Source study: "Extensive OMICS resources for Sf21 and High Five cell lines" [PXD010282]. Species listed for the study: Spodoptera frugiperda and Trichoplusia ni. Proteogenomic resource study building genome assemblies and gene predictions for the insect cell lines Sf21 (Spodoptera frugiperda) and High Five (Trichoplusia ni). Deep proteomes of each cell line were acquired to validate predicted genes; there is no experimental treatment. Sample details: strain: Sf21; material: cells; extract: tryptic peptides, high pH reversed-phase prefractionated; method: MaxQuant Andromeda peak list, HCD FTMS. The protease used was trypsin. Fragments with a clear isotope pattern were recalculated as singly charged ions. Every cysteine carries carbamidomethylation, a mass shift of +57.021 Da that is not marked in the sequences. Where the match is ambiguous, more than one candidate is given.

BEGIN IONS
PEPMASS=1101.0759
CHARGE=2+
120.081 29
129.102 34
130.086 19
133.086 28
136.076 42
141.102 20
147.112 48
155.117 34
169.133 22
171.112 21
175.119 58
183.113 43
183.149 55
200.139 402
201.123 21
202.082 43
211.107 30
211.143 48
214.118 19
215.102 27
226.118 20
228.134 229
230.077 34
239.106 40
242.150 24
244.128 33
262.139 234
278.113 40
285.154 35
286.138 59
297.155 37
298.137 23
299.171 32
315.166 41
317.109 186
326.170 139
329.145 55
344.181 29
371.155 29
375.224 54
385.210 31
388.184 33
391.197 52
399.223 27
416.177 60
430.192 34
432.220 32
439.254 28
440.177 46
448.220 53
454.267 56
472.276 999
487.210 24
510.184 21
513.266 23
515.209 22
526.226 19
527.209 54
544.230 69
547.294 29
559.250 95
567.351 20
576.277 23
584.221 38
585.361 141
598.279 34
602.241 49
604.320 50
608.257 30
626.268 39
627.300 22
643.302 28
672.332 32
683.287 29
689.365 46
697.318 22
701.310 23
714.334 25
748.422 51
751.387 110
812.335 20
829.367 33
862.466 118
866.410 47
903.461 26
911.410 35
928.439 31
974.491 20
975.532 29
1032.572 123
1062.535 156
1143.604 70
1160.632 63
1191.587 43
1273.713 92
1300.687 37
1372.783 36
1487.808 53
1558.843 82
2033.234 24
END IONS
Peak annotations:
mz,ion
129.102,y1-H2O
130.086,y1-NH3
136.076,imm(Y)
147.112,y1
171.112,internal-VA
183.113,internal-IS-H2O
183.149,internal-LP-CO
200.139,a2
201.123,internal-IS
202.082,internal-SN
211.107,b2-NH3
211.143,internal-LP
215.102,internal-DV
228.134,b2
230.077,internal-ND
242.150,internal-IQ
244.128,y2-H2O
262.139,y2
278.113,internal-NY
285.154,internal-GIN
286.138,internal-DVA
297.155,b3-H2O
298.137,b3-NH3
299.171,internal-IQG
315.166,b3
317.109,internal-SND
326.170,internal-PLD
329.145,internal-NDV
375.224,y3
385.210,internal-VADV
391.197,internal-INY
399.223,internal-ADVI
416.177,internal-SNDV
430.192,internal-ISND
439.254,internal-LPLD
448.220,internal-GINY
454.267,y4-H2O
472.276,y4
526.226,b5-H2O
527.209,b5-NH3
544.230,b5
567.351,y5-H2O
585.361,y5
643.302,b6
697.318,b7-NH3
714.334,b7
748.422,y6
812.335,b8-NH3
829.367,b8
862.466,y7
911.410,b9-NH3
928.439,b9
1032.572,y9
1143.604,y10-NH3
1160.632,y10
1273.713,y11
1372.783,y12
1487.808,y13
1558.843,y14
Match: NISNDVADVIQGINYLPLDK
ID confidence: confident, 99%
Modified residues: none | Calculated mass: 2200.1376 Da | Error: -0.1 ppm | Explained intensity: 75% | Bonds covered: 16 of 19 | Observed mass: 2200.137 Da